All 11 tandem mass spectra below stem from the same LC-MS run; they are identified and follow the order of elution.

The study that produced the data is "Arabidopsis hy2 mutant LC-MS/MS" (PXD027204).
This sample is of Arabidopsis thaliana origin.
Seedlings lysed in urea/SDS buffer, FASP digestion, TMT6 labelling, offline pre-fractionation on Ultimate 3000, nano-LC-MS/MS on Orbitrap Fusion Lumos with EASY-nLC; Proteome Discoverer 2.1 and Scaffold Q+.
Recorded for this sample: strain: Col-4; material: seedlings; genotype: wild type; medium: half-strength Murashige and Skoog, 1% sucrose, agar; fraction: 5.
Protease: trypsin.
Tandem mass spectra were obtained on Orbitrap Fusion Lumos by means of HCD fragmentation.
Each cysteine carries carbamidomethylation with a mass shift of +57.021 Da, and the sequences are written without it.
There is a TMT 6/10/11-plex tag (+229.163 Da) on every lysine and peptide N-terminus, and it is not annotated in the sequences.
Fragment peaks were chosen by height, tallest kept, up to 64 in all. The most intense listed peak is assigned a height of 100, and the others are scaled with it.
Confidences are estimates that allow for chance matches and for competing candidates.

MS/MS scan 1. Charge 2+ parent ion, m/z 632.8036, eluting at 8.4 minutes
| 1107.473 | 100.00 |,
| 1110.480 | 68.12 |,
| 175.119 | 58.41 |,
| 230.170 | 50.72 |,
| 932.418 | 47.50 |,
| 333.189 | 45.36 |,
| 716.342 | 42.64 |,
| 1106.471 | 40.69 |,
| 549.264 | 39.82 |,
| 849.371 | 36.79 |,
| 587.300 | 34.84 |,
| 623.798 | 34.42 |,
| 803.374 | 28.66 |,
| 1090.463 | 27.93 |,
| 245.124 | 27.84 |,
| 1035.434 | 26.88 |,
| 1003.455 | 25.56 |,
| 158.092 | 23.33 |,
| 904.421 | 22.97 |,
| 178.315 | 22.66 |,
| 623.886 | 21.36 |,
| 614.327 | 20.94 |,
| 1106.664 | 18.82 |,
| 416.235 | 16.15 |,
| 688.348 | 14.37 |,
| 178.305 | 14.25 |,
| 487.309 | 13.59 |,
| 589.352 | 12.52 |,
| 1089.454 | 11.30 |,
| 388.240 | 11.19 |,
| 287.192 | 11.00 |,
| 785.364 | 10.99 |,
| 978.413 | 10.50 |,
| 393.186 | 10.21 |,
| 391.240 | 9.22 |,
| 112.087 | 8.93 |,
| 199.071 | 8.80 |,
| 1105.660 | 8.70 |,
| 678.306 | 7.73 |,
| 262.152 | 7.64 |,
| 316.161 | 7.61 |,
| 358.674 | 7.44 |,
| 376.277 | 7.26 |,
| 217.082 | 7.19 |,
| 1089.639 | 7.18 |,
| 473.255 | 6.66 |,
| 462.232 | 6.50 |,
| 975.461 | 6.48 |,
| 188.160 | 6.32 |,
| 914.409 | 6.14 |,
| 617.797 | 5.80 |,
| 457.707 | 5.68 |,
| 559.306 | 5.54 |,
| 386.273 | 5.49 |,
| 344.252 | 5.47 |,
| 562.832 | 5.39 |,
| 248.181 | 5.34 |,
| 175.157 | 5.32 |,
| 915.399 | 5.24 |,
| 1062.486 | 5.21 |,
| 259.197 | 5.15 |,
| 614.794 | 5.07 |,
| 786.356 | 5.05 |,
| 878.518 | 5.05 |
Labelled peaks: 175.12 [y1], 262.15 [y2], 333.19 [y3], 462.23 [y4], 549.26 [y5], 678.31 [y6], 849.37 [y8], 978.41 [y9], 287.19 [b1], 416.24 [b2], 473.26 [b3], 587.30 [b4], 716.34 [b5], 803.37 [b6], 932.42 [b7], 1003.46 [b8], 158.09 [y1-NH3], 245.12 [y2-NH3], 316.16 [y3-NH3], 785.36 [b6-H2O], 914.41 [b7-H2O], 915.40 [b7-NH3], 259.20 [a1], 388.24 [a2], 559.31 [a4], 688.35 [a5], 904.42 [a7], 975.46 [a8], 623.80 [p-H2O++], 199.07 [ES-H2O internal], 217.08 [ES internal], 112.09 [imm R-NH3], 230.17 [tag ion]
Shortlist: {"GEGNESEASR": "99%"}

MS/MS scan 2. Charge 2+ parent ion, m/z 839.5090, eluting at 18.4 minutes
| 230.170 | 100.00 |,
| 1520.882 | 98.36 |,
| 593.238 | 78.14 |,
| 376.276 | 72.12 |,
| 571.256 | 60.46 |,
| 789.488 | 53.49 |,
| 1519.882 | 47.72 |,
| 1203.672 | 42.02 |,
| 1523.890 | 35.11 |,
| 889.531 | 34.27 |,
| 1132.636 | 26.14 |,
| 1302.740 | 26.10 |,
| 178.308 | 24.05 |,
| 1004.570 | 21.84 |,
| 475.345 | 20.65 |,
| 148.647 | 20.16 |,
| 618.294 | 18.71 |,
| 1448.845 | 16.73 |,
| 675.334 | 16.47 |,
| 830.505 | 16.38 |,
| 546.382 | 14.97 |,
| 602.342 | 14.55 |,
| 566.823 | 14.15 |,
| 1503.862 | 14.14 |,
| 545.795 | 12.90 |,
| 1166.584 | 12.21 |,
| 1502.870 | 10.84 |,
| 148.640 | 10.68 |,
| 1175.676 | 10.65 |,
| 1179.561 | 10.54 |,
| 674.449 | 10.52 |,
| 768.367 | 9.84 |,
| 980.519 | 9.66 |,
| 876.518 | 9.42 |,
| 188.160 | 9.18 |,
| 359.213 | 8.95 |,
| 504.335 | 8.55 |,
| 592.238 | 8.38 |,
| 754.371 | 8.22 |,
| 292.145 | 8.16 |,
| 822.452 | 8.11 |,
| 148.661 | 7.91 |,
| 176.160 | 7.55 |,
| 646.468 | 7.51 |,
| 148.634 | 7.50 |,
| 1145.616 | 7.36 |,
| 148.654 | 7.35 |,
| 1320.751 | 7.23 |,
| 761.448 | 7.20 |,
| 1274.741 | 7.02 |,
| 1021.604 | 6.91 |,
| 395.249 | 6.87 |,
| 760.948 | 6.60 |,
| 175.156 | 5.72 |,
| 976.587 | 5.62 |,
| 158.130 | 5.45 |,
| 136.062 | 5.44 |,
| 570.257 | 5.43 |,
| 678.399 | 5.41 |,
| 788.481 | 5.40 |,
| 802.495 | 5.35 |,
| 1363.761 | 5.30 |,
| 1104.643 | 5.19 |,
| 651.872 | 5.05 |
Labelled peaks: 376.28 [y1], 475.35 [y2], 546.38 [y3], 802.50 [y5], 889.53 [y6], 789.49 [b3], 876.52 [b4], 1004.57 [b5], 1132.64 [b6], 566.82 [b6++], 1203.67 [b7], 602.34 [b7++], 1302.74 [b8], 651.87 [b8++], 646.47 [a2], 976.59 [a5], 1104.64 [a6], 1175.68 [a7], 1274.74 [a8], 830.51 [p-H2O++], 230.17 [tag ion]
Shortlist: {"SKDSQQAVK": "99%"}

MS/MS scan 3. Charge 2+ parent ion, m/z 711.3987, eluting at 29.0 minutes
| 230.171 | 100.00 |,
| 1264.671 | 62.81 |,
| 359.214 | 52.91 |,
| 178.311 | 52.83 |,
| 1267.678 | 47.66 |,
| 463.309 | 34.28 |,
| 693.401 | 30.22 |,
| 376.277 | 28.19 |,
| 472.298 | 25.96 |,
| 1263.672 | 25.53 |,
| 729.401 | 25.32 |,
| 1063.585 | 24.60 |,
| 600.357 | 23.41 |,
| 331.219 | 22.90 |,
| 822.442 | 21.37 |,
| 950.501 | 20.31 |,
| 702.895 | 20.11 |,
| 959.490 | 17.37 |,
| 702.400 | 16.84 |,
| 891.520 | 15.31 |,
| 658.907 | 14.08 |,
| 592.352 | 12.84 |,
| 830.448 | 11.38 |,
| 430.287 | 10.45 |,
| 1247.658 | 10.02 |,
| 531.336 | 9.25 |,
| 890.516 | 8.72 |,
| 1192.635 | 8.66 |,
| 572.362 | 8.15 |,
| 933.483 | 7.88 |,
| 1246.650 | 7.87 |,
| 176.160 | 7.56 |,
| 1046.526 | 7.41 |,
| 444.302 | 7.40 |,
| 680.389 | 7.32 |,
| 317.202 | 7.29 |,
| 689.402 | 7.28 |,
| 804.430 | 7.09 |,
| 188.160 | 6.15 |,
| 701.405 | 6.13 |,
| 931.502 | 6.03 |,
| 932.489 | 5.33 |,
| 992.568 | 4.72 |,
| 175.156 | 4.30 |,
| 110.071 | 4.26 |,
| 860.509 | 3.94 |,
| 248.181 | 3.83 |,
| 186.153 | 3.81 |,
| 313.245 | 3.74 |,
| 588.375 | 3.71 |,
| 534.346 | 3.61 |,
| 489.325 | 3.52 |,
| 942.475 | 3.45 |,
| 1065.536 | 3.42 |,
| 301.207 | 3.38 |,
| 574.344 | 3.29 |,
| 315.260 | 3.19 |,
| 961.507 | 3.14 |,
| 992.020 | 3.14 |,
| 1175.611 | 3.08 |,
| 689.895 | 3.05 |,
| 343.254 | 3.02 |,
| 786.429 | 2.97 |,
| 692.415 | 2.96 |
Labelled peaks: 376.28 [y1], 463.31 [y2], 592.35 [y3], 693.40 [y4], 822.44 [y5], 950.50 [y6], 1063.59 [y7], 359.21 [b1], 472.30 [b2], 600.36 [b3], 729.40 [b4], 830.45 [b5], 959.49 [b6], 1046.53 [b7], 574.34 [y3-H2O], 804.43 [y5-H2O], 932.49 [y6-H2O], 933.48 [y6-NH3], 331.22 [a1], 444.30 [a2], 572.36 [a3], 701.41 [a4], 931.50 [a6], 702.40 [p-H2O++], 230.17 [tag ion]
Shortlist: {"ELQETESK": "99%"}

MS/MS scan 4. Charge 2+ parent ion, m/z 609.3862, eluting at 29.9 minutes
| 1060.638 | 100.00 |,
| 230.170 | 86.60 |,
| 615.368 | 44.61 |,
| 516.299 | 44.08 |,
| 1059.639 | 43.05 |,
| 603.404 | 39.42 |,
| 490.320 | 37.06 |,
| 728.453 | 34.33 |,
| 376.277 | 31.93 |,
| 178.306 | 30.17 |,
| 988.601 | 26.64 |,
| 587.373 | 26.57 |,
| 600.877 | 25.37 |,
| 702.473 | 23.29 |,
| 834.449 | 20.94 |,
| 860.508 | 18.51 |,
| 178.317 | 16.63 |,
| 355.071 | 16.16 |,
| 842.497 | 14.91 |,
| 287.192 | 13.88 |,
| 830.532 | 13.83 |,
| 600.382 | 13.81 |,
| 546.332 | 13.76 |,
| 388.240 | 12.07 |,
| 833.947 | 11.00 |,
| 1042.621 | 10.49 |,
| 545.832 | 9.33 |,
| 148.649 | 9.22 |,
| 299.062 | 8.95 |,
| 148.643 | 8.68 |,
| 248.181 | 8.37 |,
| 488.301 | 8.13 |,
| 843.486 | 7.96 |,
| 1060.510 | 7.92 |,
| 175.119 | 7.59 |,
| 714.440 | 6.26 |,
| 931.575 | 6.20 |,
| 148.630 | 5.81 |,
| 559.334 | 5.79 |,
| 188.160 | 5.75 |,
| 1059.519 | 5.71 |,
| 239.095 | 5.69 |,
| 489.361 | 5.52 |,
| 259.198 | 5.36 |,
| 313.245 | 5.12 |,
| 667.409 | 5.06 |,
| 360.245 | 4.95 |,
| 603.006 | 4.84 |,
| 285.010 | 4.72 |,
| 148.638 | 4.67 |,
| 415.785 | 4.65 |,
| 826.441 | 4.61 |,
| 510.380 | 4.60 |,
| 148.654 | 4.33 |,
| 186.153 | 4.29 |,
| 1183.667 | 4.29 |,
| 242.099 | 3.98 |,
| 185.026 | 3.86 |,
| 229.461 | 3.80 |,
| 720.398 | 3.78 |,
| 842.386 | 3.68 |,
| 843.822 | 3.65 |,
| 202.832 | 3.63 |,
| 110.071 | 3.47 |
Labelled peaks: 376.28 [y1], 490.32 [y2], 603.40 [y3], 702.47 [y4], 830.53 [y5], 931.58 [y6], 287.19 [b1], 388.24 [b2], 516.30 [b3], 615.37 [b4], 728.45 [b5], 842.50 [b6], 259.20 [a1], 360.25 [a2], 488.30 [a3], 587.37 [a4], 600.38 [p-H2O++], 600.88 [p-NH3++], 230.17 [tag ion]
Shortlist: {"GTQVINK": "99%"}

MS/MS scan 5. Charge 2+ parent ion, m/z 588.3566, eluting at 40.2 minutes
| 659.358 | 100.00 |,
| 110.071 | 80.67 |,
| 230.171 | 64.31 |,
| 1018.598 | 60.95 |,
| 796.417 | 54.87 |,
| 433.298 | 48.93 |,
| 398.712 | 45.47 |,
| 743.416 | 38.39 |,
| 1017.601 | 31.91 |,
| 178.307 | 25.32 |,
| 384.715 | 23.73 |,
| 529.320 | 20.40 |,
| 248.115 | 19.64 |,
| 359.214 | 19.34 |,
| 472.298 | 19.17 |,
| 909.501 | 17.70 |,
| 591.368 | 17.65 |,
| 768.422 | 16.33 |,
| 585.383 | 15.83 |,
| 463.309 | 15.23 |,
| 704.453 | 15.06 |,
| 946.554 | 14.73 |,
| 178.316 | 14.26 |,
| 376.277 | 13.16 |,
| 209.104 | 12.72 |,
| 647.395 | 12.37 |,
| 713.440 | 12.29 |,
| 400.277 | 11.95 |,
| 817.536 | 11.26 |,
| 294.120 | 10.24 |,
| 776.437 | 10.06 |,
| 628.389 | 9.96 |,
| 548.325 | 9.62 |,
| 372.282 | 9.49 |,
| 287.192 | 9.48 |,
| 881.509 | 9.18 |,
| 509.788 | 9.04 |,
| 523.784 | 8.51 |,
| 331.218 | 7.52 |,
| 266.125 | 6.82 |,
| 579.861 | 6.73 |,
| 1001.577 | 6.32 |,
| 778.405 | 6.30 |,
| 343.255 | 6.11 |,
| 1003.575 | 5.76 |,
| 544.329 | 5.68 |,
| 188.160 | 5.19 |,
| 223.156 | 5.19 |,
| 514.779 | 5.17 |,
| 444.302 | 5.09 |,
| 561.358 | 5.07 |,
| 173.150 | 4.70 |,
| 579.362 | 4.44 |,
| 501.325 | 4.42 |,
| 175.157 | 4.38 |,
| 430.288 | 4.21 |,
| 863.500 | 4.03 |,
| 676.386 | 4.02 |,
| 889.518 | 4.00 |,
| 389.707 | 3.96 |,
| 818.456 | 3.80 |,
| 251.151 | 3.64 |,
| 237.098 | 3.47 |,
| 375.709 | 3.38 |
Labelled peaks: 376.28 [y1], 433.30 [y2], 548.33 [y3], 647.40 [y4], 776.44 [y5], 889.52 [y6], 287.19 [b1], 400.28 [b2], 529.32 [b3], 628.39 [b4], 743.42 [b5], 372.28 [a2], 501.33 [a3], 230.17 [tag ion]
Shortlist: {"GIEVDGK": "99%"}

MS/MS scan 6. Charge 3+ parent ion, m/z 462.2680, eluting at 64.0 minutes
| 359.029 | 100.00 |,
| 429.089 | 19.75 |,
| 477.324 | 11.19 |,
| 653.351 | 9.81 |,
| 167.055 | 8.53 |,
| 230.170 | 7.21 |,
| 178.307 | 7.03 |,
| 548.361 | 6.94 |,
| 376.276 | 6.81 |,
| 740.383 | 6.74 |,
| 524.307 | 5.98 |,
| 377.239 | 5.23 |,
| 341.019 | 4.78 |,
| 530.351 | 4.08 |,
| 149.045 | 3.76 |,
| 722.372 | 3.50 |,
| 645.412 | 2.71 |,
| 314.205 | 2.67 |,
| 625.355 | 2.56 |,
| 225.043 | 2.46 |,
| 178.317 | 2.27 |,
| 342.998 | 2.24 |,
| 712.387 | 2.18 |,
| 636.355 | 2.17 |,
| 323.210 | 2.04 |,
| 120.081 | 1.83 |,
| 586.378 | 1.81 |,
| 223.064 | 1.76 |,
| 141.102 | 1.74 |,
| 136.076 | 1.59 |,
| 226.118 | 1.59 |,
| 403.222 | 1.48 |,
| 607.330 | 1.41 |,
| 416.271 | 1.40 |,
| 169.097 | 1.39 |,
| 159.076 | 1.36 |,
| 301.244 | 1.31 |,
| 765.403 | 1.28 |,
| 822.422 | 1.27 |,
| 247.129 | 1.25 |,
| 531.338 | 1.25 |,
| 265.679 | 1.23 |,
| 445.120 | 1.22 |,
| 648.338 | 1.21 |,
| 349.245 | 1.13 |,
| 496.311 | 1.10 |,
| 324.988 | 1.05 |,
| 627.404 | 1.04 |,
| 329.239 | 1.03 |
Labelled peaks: 376.28 [y1], 477.32 [y2], 548.36 [y3], 645.41 [y4], 323.21 [y4++], 377.24 [b1], 524.31 [b2], 653.35 [b3], 740.38 [b4], 530.35 [y3-H2O], 531.34 [y3-NH3], 265.68 [y3-H2O++], 627.40 [y4-H2O], 314.21 [y4-H2O++], 722.37 [b4-H2O], 349.25 [a1], 496.31 [a2], 625.36 [a3], 712.39 [a4], 120.08 [imm F], 230.17 [tag ion]
Shortlist: {"FFESPATK": "99%"}

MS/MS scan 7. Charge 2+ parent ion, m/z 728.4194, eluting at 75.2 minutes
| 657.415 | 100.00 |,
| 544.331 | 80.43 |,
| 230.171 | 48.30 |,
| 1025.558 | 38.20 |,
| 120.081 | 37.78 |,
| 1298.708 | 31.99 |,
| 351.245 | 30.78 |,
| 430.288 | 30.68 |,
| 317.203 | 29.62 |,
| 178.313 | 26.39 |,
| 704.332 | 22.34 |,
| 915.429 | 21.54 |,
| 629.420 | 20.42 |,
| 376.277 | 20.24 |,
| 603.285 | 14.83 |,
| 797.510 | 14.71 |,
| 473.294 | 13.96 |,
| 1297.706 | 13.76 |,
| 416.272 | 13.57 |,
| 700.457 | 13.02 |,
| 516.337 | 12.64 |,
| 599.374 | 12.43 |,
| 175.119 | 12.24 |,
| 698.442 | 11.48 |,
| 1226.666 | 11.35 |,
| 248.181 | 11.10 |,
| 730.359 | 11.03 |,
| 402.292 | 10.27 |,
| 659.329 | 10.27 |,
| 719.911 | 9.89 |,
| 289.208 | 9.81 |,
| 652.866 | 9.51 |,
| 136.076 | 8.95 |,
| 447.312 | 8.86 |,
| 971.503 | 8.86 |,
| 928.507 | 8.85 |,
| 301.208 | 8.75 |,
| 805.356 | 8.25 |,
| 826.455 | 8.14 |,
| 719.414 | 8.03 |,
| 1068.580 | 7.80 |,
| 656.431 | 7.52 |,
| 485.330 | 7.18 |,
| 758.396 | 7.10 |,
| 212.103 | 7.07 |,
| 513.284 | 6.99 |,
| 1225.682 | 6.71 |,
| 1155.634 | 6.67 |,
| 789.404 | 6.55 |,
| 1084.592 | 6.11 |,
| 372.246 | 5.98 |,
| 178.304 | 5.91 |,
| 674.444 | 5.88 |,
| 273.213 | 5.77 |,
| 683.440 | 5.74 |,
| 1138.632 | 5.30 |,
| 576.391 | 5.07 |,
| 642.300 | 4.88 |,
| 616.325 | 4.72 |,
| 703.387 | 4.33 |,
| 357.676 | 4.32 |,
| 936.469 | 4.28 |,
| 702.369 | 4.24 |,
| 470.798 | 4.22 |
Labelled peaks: 175.12 [y1], 659.33 [y5], 758.40 [y6], 971.50 [y8], 1084.59 [y9], 1155.63 [y10], 301.21 [b1], 372.25 [b2], 485.33 [b3], 599.37 [b4], 698.44 [b5], 797.51 [b6], 642.30 [y5-NH3], 273.21 [a1], 719.41 [p-H2O++], 719.91 [p-NH3++], 230.17 [tag ion]
Shortlist: {"AALNVVPSNWR": "90%"}

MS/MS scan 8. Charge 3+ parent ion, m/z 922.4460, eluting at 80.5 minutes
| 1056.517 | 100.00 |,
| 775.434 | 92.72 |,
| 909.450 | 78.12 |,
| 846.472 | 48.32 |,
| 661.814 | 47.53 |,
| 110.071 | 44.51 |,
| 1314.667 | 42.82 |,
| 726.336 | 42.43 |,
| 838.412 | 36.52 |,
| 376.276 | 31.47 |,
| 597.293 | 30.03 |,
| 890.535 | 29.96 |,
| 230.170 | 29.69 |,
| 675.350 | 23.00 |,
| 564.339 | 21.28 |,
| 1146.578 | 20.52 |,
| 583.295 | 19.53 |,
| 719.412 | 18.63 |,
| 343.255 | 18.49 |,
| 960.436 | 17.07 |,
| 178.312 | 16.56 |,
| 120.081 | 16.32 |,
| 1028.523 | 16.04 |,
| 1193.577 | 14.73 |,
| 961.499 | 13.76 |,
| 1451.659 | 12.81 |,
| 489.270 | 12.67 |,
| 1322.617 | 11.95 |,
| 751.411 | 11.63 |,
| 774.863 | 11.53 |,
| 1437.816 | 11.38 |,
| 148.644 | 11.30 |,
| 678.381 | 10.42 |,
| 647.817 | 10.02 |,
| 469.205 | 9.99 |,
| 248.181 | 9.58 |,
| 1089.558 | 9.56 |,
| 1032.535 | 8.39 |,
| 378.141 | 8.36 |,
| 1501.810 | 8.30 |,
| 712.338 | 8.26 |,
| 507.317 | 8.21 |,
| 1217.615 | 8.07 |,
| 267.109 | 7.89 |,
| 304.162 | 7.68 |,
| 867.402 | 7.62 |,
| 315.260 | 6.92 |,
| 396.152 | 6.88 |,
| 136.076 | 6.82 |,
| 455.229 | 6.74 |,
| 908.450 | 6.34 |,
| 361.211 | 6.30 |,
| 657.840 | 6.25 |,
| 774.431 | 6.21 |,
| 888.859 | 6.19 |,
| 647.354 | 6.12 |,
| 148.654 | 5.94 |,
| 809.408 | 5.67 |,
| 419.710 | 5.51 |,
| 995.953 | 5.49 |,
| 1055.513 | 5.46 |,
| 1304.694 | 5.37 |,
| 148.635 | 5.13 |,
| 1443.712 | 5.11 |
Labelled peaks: 376.28 [y1], 507.32 [y2], 564.34 [y3], 678.38 [y4], 775.43 [y5], 846.47 [y6], 961.50 [y7], 1032.54 [y8], 1089.56 [y9], 1146.58 [y10], 1217.62 [y11], 1314.67 [y12], 657.84 [y12++], 1443.71 [y13], 361.21 [b1], 489.27 [b2], 675.35 [b3], 838.41 [b4], 909.45 [b5], 1056.52 [b6], 1193.58 [b7], 597.29 [b7++], 1322.62 [b8], 661.81 [b8++], 1451.66 [b9], 726.34 [b9++], 774.86 [b10++], 867.40 [b13++], 960.44 [b15++], 995.95 [b16++], 647.35 [a3], 1028.52 [a6], 267.11 [HE internal], 378.14 [HEE-H2O internal], 396.15 [HEE internal], 469.21 [PAGGAD internal], 110.07 [imm H], 120.08 [imm F], 136.08 [imm Y], 230.17 [tag ion]
Shortlist: {"MQWYAFHEEPAGGADAPNGMK": "99%"}

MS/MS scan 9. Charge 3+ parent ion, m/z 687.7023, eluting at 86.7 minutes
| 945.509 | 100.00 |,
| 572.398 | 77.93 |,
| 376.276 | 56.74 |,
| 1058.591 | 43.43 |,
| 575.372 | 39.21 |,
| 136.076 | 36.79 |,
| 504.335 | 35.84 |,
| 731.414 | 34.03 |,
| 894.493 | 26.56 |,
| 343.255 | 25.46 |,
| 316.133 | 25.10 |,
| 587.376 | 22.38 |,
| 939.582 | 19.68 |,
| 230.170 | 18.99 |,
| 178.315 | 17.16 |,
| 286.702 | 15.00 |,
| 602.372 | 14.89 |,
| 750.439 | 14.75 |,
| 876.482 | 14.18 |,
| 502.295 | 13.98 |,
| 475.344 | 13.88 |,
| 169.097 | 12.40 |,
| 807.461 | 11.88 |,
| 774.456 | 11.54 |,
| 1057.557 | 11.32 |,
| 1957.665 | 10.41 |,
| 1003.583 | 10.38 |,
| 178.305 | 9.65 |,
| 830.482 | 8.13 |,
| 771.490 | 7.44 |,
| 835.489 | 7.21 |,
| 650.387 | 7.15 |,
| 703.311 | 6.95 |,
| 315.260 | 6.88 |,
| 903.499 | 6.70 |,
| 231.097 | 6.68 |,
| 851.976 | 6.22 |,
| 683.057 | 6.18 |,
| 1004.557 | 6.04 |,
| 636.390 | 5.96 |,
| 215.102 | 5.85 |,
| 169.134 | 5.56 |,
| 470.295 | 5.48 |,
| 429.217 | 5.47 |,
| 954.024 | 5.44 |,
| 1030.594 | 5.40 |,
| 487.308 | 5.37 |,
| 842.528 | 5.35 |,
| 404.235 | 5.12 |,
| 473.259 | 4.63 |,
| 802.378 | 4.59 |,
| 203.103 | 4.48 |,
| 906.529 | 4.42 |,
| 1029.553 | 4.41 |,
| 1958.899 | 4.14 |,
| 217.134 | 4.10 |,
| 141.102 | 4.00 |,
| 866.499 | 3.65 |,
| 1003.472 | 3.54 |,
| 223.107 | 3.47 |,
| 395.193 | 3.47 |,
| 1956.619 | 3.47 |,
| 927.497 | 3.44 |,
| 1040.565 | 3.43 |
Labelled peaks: 376.28 [y1], 475.34 [y2], 572.40 [y3], 286.70 [y3++], 774.46 [y5], 903.50 [y6], 343.26 [b1], 587.38 [b3], 750.44 [b4], 807.46 [b5], 894.49 [b6], 1057.56 [b7], 876.48 [b6-H2O], 315.26 [a1], 866.50 [a6], 136.08 [imm Y], 230.17 [tag ion]
Shortlist: {"IPFYGSYTESDPVK": "99%"}
Apparently also in the isolation window: VSSVEVDLPAM[+15.9949]LAQK [z=3] - 504.34 [y2], 575.37 [y3], 602.37 [b4], 731.41 [b5], 830.48 [b6], 835.49 [y5], 906.53 [y6], 945.51 [b7], 1003.58 [y7], 1058.59 [b8]

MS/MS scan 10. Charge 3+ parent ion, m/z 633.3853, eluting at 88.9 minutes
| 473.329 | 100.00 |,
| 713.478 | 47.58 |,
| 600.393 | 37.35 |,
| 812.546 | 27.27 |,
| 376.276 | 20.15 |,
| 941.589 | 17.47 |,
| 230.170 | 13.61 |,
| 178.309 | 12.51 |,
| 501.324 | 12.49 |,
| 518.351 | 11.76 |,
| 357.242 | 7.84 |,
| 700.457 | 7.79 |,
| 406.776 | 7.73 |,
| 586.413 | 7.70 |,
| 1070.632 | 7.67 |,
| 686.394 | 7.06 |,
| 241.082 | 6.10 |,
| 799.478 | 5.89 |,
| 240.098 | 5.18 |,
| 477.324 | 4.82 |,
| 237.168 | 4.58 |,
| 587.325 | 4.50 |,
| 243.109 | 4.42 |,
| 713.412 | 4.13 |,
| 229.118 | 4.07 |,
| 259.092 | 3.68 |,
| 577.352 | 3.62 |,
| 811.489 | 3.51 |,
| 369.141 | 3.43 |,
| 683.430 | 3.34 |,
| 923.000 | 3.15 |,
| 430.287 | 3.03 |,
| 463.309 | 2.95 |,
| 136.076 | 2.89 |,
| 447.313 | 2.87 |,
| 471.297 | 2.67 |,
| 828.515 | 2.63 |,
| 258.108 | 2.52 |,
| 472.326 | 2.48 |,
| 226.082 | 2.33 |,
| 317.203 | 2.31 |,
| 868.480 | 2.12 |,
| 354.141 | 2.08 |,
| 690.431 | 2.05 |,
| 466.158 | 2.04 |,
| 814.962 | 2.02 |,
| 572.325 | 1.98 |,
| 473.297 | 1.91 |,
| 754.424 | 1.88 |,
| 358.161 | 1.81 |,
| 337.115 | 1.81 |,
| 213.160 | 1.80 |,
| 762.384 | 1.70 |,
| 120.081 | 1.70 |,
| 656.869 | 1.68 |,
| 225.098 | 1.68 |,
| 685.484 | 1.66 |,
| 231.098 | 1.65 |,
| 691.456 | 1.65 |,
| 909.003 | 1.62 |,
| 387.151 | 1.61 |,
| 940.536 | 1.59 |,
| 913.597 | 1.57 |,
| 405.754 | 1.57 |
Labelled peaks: 376.28 [y1], 473.33 [y2], 237.17 [y2++], 586.41 [y3], 700.46 [y4], 828.52 [y5], 317.20 [b1], 430.29 [b2], 501.32 [b3], 600.39 [b4], 713.48 [b5], 812.55 [b6], 941.59 [b7], 1070.63 [b8], 683.43 [y4-NH3], 811.49 [y5-NH3], 940.54 [y6-NH3], 685.48 [a5], 913.60 [a7], 213.16 [VL internal], 229.12 [VE internal], 231.10 [EE-CO internal], 240.10 [EQ-H2O internal], 241.08 [EE-H2O internal], 243.11 [QN internal], 258.11 [EQ internal], 259.09 [EE internal], 358.16 [VEE internal], 369.14 [EEQ-H2O internal], 387.15 [EEQ internal], 230.17 [tag ion]
Shortlist: {"SIAVLVEEQNLPK": "99%"}

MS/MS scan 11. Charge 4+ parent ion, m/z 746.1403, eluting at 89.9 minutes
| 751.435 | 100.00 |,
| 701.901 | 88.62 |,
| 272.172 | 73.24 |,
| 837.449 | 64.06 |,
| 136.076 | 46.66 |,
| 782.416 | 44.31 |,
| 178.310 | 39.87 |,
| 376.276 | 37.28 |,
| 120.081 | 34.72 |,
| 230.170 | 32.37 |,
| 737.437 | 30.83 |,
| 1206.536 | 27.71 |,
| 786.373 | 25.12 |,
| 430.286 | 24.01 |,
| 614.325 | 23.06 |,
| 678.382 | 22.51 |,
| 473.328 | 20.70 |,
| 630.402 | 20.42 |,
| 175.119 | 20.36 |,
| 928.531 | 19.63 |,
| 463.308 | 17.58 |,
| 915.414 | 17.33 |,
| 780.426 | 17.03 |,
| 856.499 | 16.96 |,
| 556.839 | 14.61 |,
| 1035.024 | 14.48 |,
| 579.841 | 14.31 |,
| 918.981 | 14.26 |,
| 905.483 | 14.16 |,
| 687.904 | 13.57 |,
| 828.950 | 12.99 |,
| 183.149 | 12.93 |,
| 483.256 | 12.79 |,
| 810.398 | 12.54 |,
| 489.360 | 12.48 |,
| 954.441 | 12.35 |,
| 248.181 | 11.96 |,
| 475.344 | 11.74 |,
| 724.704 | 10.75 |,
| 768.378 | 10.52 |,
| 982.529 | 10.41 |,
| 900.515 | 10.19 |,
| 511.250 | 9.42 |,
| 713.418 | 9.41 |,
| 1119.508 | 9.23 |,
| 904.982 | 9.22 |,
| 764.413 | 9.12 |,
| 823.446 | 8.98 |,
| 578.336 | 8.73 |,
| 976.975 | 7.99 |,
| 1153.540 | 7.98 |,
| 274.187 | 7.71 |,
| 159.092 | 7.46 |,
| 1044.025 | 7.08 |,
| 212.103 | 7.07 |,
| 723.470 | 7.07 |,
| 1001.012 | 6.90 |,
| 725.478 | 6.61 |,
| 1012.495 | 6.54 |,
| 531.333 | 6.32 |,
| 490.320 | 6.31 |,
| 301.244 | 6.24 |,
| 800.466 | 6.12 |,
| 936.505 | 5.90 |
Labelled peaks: 175.12 [y1], 272.17 [y2], 614.33 [y5], 782.42 [y7], 982.53 [y9], 556.84 [b6++], 678.38 [b9++], 780.43 [b11++], 837.45 [b12++], 918.98 [b13++], 1044.03 [b15++], 483.26 [y9-NH3++], 490.32 [b5-H2O++], 1035.02 [b15-H2O++], 511.25 [PALND internal], 120.08 [imm F], 136.08 [imm Y], 230.17 [tag ion]
Shortlist: {"ALEKPDGGEFGNYYSLPALNDPR": "99%"}